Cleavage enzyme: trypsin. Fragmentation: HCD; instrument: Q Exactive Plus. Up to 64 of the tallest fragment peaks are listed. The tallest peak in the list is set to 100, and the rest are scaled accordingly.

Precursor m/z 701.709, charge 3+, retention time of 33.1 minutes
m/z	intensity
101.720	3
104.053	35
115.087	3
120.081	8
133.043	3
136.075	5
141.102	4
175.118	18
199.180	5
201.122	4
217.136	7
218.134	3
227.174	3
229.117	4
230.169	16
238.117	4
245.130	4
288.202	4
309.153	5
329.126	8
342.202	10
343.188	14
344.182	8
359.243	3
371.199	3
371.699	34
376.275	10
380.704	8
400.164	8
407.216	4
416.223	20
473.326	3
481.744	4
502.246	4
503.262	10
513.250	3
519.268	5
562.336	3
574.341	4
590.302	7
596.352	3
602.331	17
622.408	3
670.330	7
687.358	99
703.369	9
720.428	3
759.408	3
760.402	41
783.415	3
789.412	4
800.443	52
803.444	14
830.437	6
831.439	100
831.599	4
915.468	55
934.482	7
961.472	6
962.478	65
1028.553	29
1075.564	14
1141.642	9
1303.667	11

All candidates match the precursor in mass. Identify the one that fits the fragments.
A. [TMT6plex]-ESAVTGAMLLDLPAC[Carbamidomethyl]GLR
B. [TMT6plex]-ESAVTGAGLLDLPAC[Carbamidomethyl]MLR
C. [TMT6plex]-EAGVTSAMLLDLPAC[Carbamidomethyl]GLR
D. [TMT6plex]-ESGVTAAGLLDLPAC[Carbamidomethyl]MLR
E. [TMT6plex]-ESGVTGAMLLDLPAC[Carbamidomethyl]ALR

Final answer: E, [TMT6plex]-ESGVTGAMLLDLPAC[Carbamidomethyl]ALR. The number of matched b and y ions is 2 for A, 2 for B, 3 for C, 5 for D and 18 for E.

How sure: firm, 99%
Assigned peaks:
ion	m/z
immonium M	104.05
immonium C(cam)	133.04
y1+	175.12
int LL-CO	199.18
int VT	201.12
int ML-CO	217.14
int LL	227.17
int LD	229.12
intact tag	230.17
int ML	245.13
y2+	288.20
int PAC[Carbamidomethyl]	329.13
int LLD	342.20
y6++	344.18
y3+	359.24
int PAC[Carbamidomethyl]A	400.16
y4-NH3+	502.25
b3+	503.26
int PAC[Carbamidomethyl]AL	513.25
y4+	519.27
a4+	574.34
y5+	590.30
b4+	602.33
y6-NH3+	670.33
y6+	687.36
b6+	760.40
y7-NH3+	783.42
y7+	800.44
a7+	803.44
b7+	831.44
y8+	915.47
a8+	934.48
b8+	962.48
y9+	1028.55
b9+	1075.56
y10+	1141.64
b11+	1303.67